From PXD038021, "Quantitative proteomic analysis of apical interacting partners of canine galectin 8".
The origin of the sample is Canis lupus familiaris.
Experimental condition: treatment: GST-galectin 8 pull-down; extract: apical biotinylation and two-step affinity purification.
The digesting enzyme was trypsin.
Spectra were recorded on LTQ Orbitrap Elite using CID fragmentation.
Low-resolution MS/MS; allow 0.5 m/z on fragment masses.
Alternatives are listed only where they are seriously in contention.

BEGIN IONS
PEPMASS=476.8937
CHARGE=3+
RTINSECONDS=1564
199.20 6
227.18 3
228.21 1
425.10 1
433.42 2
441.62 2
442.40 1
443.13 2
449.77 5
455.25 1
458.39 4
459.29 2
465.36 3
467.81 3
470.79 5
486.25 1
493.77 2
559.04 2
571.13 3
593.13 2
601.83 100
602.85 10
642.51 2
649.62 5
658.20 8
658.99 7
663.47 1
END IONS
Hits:
1) ILSEM(ox)RDQ(deam)YEK: 0.50
2) ILSEM(ox)R(cit)DQYEK: 0.10
3) something unlisted: 0.40
Observed mass: 1427.659 Da
Fragment annotation, taking the likeliest candidate: 199.20 a2+; 227.18 b2+; 493.77 y7++; 601.83 y9++; 658.20 y10++